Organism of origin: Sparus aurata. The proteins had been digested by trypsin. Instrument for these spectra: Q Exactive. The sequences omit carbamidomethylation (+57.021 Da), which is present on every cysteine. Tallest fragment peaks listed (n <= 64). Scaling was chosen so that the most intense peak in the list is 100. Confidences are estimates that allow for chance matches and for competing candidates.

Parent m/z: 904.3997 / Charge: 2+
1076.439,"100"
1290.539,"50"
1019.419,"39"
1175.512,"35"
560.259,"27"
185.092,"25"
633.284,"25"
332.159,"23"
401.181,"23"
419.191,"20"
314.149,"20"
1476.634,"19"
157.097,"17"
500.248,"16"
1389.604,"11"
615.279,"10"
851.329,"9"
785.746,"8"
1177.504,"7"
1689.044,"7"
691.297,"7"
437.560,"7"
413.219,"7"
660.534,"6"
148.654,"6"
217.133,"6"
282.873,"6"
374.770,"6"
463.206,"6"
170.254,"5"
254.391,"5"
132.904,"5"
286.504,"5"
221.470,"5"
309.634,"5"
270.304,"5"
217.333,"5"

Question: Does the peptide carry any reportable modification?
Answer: Modifications to report: none.

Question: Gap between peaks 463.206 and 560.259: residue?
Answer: A residue mass of 97.053, that of proline (P), matches the observed gap of 97.053.

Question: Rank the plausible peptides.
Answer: SPFSVDVGPACMPGACR
How sure: almost certain

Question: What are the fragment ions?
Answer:
a2 157.097
b2 185.092
b3-H2O 314.149
b3 332.159
b4-H2O 401.181
b4 419.191
y4 463.206
b5-H2O 500.248
y5 560.259
b6-H2O 615.279
b6 633.284
y6 691.297
y7 851.329
y9 1019.419
y10 1076.439
y11 1175.512
y12 1290.539
y13 1389.604
y14 1476.634

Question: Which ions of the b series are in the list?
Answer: b2, b3, b4 and b6.

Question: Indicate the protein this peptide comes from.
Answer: Filamin B (FLNB, A0A671XU40), residues 438 to 454.